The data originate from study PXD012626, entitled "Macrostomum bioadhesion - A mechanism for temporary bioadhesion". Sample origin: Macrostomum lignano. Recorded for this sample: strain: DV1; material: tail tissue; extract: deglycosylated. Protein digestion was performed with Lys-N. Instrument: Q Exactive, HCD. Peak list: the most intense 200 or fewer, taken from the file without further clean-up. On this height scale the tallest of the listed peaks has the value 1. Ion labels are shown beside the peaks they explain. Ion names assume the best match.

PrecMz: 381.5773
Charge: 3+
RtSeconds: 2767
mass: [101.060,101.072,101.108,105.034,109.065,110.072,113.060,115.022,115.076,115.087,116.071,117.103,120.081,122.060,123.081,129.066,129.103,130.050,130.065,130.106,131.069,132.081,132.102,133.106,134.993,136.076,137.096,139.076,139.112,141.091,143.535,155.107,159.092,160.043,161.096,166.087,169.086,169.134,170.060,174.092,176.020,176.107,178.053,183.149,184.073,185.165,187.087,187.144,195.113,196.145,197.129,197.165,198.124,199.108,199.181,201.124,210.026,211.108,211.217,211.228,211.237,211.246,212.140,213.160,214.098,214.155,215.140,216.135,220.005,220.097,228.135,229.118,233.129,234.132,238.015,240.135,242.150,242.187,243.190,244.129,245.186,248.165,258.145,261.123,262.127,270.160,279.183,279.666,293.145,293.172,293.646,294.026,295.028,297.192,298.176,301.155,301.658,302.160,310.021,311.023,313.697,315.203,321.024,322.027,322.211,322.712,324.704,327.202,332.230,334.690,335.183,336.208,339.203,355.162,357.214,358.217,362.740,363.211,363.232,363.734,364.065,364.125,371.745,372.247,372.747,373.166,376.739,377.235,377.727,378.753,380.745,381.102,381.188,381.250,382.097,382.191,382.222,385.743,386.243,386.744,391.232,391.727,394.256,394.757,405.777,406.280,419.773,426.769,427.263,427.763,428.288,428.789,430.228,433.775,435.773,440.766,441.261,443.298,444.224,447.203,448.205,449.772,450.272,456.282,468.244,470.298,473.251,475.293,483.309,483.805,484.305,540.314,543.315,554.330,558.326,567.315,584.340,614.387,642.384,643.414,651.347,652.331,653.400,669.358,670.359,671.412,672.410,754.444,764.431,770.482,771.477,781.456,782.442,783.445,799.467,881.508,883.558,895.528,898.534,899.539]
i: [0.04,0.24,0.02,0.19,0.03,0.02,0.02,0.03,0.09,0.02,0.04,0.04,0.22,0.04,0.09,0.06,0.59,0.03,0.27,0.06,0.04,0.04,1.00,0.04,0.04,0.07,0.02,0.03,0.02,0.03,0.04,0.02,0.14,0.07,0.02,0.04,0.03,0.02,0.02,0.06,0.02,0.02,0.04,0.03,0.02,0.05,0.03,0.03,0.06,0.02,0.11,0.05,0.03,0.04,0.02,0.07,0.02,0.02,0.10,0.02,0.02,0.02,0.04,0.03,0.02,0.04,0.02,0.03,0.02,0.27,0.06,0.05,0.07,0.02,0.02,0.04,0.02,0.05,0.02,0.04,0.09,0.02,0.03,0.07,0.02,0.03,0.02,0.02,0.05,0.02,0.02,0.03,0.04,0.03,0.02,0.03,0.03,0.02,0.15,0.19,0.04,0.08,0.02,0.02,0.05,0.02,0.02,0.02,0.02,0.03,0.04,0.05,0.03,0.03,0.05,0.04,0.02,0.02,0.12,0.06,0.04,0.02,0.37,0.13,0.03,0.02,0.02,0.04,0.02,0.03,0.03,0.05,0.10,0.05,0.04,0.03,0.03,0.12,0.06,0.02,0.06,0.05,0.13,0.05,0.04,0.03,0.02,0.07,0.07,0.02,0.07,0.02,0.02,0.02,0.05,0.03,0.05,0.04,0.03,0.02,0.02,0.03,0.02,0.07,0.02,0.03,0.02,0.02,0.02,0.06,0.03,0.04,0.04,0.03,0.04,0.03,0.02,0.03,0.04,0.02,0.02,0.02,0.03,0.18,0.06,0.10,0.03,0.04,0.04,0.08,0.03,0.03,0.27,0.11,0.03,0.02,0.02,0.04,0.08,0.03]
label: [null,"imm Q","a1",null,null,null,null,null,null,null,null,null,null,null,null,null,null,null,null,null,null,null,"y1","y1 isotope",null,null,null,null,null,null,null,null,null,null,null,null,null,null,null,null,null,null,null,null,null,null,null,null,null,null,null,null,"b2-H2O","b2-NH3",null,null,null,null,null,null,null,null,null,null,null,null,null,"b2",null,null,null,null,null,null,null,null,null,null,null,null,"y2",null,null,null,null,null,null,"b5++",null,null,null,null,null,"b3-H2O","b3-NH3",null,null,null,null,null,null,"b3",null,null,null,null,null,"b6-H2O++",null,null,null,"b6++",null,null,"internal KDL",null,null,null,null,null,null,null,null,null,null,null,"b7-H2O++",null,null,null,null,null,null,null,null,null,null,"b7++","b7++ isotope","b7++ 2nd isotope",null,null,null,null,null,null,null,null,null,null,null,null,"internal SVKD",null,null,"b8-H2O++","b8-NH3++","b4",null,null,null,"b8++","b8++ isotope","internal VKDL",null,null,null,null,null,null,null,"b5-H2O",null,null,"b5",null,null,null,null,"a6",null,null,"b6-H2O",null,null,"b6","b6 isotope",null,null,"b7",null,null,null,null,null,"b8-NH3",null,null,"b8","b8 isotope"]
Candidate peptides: {"KSVKDLVQLL": "99%"}
Modifications: none | Monoisotopic mass: 1141.7071 Da | Mass error: +2.6 ppm | Explained intensity: 24% | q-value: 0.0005 | Observed mass: 1141.710 Da | Cleavage: one end was not made by the enzyme | Stretches of unproven order: K1-S2